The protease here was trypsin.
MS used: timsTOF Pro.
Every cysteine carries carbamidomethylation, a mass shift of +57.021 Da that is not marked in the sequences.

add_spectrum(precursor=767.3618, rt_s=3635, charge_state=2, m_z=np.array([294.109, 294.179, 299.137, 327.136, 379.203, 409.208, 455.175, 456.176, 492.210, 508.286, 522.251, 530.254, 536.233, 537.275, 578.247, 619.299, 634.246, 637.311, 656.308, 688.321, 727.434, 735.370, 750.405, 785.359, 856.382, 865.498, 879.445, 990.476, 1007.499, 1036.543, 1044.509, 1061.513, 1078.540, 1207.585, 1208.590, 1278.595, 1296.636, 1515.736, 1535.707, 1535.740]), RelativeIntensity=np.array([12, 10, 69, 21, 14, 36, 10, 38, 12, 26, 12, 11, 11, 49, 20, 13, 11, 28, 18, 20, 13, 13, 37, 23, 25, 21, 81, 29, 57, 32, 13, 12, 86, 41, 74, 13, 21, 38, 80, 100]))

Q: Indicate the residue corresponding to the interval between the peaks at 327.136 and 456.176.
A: The gap comes to 129.040. The residue that fits is glutamate (E), residue mass 129.043.

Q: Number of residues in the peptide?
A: Peptide length = 12 residues.

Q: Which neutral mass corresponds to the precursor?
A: It is 1532.709 Da, since (m/z − 1.00728) × 2 gives that value.

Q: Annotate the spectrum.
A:
y2	294.179
y3	409.208
y4	508.286
y5	637.311
y7	879.445
y8	1007.499
y9	1078.540
y10	1207.585
b2	327.136
b3	456.176
y5-H2O	619.299
y8-NH3	990.476
y9-NH3	1061.513
a2	299.137
internal YEAQ	492.210

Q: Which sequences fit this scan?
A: YYEAQLEEVDFK
Probability: 95%

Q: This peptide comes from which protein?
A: Leukocyte elastase inhibitor (A0A8C1XMH7, Cyprinus carpio), residues 138 to 149 (other genes whose proteins hold it: 3).